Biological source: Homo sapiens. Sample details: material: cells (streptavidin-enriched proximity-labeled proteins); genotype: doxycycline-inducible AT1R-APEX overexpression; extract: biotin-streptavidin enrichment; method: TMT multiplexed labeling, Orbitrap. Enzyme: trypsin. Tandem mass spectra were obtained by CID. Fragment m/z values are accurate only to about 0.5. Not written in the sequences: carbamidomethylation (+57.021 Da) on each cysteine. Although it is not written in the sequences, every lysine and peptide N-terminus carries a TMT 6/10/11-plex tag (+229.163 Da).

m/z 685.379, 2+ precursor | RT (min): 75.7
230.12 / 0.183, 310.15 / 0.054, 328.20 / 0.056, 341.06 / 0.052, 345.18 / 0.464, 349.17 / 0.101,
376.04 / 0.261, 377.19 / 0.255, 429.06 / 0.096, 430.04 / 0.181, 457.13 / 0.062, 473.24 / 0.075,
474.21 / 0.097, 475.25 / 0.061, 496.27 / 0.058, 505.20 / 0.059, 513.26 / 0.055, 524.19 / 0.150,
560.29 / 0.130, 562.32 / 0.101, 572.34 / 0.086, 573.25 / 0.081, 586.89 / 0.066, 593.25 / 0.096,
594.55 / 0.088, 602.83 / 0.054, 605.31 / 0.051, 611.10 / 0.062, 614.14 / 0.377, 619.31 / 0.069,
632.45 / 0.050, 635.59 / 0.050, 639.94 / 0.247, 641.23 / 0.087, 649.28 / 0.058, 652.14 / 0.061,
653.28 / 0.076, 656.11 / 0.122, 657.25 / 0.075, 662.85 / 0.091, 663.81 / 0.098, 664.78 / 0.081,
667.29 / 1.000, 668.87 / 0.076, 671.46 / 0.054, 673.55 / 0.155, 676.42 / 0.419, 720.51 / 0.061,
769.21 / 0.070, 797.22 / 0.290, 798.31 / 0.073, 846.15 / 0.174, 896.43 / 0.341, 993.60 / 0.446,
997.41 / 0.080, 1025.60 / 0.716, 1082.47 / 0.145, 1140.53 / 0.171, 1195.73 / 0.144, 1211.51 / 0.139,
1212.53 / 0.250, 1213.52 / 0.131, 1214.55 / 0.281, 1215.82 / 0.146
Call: FFCIVEGLR (firm, 99%)
Modifications: only the fixed ones | Formula: C61[13C]4H101N14[15N]O15S | Monoisotopic mass: 1368.7427 Da | Protein's organism: Homo sapiens
What each peak is: 328.20: y3-NH3+, 345.18: y3+, 349.17: a1+, 457.13: y4-NH3+, 474.21: y4+, 496.27: a2+, 524.19: b2+, 656.11: a3+, 676.42: prec-H2O++, 797.22: b4+, 798.31: b4+ M+1, 846.15: y7+, 896.43: b5+, 993.60: y8+, 997.41: a6+, 1025.60: b6+, 1082.47: b7+, 1195.73: b8+